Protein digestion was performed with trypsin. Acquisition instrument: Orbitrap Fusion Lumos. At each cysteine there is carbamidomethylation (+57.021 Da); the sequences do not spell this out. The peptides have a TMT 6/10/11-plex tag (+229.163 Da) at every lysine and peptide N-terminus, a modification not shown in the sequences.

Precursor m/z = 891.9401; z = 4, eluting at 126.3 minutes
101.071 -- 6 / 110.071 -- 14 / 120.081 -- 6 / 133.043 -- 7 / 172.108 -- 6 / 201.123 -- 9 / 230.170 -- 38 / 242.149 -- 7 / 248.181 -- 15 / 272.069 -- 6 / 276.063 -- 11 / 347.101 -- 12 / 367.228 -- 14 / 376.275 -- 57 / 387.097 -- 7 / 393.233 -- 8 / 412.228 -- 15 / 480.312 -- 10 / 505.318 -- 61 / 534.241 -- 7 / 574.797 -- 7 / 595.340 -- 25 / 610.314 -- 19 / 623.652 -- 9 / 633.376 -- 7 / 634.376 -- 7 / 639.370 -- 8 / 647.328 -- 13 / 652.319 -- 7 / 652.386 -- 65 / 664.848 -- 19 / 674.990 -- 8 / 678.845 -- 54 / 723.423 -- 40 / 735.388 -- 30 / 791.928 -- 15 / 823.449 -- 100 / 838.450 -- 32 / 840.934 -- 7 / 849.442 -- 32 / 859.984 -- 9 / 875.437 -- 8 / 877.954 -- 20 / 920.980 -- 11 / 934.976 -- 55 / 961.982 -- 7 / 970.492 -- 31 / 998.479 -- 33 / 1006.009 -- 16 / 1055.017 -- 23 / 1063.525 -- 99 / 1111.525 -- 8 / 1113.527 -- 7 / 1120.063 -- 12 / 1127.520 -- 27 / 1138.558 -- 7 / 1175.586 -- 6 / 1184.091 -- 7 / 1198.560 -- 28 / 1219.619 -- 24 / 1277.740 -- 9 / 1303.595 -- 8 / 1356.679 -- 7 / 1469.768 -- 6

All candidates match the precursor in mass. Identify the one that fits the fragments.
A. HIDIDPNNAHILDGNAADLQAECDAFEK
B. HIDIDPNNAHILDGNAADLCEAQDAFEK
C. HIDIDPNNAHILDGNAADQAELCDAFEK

The answer is HIDIDPNNAHILDGNAADLQAECDAFEK, option A. How many b and y ions match? 31 for A, 27 for B and 27 for C.

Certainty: 99%
Matched peaks: 376.275 -> y1 +K, 505.318 -> y2 +E, 652.386 -> y3 +F, 723.423 -> y4 +A, 838.450 -> y5 +D, 998.479 -> y6 +C, 1127.520 -> y7 +E, 1198.560 -> y8 +A, 367.228 -> b1 +H, 480.312 -> b2 +I, 595.340 -> b3 +D, 823.449 -> b5 +ID, 412.228 -> b5++, 574.797 -> b8++ +PNN, 1219.619 -> b9 +A, 610.314 -> b9++, 1356.679 -> b10 +H, 678.845 -> b10++, 1469.768 -> b11 +I, 735.388 -> b11++, 791.928 -> b12++ +L, 849.442 -> b13++ +D, 877.954 -> b14++ +G, 934.976 -> b15++ +N, 623.652 -> b15+++, 970.492 -> b16++ +A, 647.328 -> b16+++, 1006.009 -> b17++ +A, 1063.525 -> b18++ +D, 1120.063 -> b19++ +L, 1184.091 -> b20++ +Q, 634.376 -> y3-H2O, 840.934 -> b13-NH3++, 961.982 -> b16-NH3++, 1055.017 -> b18-NH3++, 1175.586 -> b20-NH3++, 242.149 -> LQ internal, 276.063 -> CD internal, 347.101 -> CDA internal, 534.241 -> PNNAH internal, 101.071 -> immonium Q, 110.071 -> immonium H, 120.081 -> immonium F, 133.043 -> immonium C(cam), 230.170 -> intact tag